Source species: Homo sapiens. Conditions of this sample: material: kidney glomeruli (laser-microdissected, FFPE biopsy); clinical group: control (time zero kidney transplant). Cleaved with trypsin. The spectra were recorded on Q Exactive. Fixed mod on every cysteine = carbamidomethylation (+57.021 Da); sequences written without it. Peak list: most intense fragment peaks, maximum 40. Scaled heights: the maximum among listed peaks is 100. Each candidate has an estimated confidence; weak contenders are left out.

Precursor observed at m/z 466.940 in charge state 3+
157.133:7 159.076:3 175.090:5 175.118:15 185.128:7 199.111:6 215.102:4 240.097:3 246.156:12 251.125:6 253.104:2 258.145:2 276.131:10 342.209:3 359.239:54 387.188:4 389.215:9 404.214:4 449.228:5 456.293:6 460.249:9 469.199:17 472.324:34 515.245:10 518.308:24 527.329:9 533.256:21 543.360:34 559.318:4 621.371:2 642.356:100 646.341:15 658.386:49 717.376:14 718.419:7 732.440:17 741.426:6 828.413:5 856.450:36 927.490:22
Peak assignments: 157.133 [LA-CO internal], 175.118 [y(1)], 185.128 [LA internal], 215.102 [DV internal], 246.156 [y(2)], 359.239 [y(3)], 387.188 [SLAD internal], 456.293 [b(4)], 472.324 [y(4)], 527.329 [b(5)], 543.360 [y(5)], 642.356 [b(6)], 658.386 [y(6)], 741.426 [b(7)], 856.450 [b(8)], 927.490 [b(9)]
Sequences that fit:
1) VRSLADVDAILAR (confidence 99%)
Mods: none | Calculated mass: 1397.7991 Da | Share of listed intensity explained: 66% | Cleavages seen: 9 of 12 | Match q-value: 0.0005 | From protein: Laminin subunit beta-2 (LAMB2, P55268)